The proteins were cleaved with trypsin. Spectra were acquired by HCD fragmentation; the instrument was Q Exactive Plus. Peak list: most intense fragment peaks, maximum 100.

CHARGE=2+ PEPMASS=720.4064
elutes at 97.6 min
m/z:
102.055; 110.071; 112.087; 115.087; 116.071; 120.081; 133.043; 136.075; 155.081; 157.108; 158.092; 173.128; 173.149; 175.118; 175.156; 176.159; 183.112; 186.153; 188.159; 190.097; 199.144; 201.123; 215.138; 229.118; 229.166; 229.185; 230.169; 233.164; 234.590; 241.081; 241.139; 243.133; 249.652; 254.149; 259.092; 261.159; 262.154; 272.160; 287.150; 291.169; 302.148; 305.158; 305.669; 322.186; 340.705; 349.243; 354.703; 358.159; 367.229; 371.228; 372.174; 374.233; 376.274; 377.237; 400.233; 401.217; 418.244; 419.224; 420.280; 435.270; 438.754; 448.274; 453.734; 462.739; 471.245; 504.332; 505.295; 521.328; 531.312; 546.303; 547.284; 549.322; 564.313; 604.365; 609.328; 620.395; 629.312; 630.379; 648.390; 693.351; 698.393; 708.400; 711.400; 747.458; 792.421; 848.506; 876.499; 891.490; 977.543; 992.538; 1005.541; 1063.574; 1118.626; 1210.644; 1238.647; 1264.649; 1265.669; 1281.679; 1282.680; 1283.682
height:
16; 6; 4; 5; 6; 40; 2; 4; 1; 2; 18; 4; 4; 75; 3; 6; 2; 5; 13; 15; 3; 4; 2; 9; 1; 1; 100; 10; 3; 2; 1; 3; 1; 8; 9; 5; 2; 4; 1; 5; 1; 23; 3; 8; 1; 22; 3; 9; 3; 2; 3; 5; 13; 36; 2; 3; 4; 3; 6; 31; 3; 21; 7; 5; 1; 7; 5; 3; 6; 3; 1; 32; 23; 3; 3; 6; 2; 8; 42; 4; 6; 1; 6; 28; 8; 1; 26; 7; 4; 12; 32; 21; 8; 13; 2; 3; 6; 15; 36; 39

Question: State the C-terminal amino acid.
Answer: Arginine, R.

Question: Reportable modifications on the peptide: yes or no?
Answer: Yes, the peptide bears a TMT 6/10/11-plex tag on the N-terminus.

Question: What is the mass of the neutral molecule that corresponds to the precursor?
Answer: The calculation (m/z − 1.00728) × 2 returns 1438.798 Da.

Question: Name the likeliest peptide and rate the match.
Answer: (tmt)-FATVVEELFR, probability 0.99

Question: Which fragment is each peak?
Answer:
Imm-E 102.055
Imm-R-NH3 112.087
Imm-F 120.081
y(1)-H2O 157.108
y(1)-NH3 158.092
int TV-CO 173.128
y(1) 175.118
int TV-H2O 183.112
int VV 199.144
int TV 201.123
int EL-CO 215.138
int VE 229.118
cleaved tag 230.169
int LF-CO 233.164
int EE-H2O 241.081
int EL 243.133
int ATV-H2O 254.149
int EE 259.092
int LF 261.159
int ATV 272.160
y(2)-NH3 305.158
y(2) 322.186
a(1) 349.243
int VEE 358.159
int ATVV 371.228
int EEL 372.174
b(1) 377.237
y(3)-NH3 418.244
a(2) 420.280
y(3) 435.270
b(2) 448.274
int VEEL 471.245
a(3) 521.328
b(3)-H2O 531.312
y(4)-H2O 546.303
y(4)-NH3 547.284
b(3) 549.322
y(4) 564.313
a(4) 620.395
b(4)-H2O 630.379
b(4) 648.390
y(5) 693.351
parent-H2O 2+ 711.400
b(5) 747.458
y(6) 792.421
a(6) 848.506
b(6) 876.499
y(7) 891.490
a(7) 977.543
y(8) 992.538
b(7) 1005.541
y(9) 1063.574
b(8) 1118.626

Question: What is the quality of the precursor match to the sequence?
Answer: The computed m/z is 720.4084; the error is therefore -2.8 ppm.

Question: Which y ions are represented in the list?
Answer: y1, y2, y3, y4, y5, y6, y7, y8 and y9.

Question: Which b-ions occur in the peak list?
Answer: b1, b2, b3, b4, b5, b6, b7 and b8.